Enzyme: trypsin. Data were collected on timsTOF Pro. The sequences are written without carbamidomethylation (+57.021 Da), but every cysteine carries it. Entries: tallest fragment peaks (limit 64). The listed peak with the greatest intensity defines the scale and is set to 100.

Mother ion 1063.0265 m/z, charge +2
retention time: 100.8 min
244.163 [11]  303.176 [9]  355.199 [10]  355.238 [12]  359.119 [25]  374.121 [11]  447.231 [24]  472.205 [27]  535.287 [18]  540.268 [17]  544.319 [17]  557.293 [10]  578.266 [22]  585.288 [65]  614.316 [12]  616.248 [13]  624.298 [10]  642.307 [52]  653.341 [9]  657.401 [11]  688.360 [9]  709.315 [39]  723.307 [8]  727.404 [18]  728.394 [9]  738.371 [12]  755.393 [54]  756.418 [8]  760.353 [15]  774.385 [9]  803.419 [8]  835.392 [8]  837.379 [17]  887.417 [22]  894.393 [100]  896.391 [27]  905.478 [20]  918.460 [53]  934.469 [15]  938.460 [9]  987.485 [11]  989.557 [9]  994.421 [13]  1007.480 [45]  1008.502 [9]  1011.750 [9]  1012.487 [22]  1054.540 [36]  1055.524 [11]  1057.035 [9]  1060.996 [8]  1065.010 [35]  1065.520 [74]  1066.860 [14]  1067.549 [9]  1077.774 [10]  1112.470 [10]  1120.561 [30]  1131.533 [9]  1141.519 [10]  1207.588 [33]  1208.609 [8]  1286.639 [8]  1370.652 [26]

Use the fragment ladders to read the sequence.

Precursor m/z 1063.0265, charge 2+, neutral mass 2124.038 Da.

The y-ion series, read from the C-terminus, with a start of 19.018 (water plus a proton):
y ion 447.231: +428.213 = a gap of unknown composition
y ion 578.266: +131.035 = M
y ion 709.315: +131.049 = M
y ion 837.379: +128.064 = Q
y ion 894.393: +57.014 = G
y ion 1007.480: +113.087 = L/I
y ion 1120.561: +113.081 = L/I
y ion 1207.588: +87.027 = S
y ion 1370.652: +163.064 = Y
From the final y ion to the full peptide (MH+): 754.39 = a gap of unknown composition

b series, reading in from the N-terminus, initial value a proton (1.007):
b ion 359.119: +358.112 = a gap of unknown composition
b ion 472.205: +113.086 = L/I
b ion 585.288: +113.083 = L/I
b ion 642.307: +57.019 = G
b ion 755.393: +113.086 = L/I
b ion 918.460: +163.067 = Y

Reading, N- to C-terminus: [358.112 Da]LLGLYSLLGQMM[428.213 Da] (unresolved stretches are given as masses). L stands for leucine or isoleucine, which have the same mass.

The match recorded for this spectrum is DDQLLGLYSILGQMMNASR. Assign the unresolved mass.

Gap 358.112 -> DDQ (358.112)
Gap 428.213 -> NASR (428.213)
Total: 2124.034 Da calculated, 2124.038 Da from the precursor.

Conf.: 99%
Peak identities: {"y4": 447.231, "y5": 578.266, "y6": 709.315, "y7": 837.379, "y8": 894.393, "y9": 1007.480, "y10": 1120.561, "y11": 1207.588, "y12": 1370.652, "b3": 359.119, "b4": 472.205, "b5": 585.288, "b6": 642.307, "b7": 755.393, "b8": 918.460, "b6-H2O": 624.298, "b7-NH3": 738.371, "b9-H2O": 987.485, "a5": 557.293, "a6": 614.316}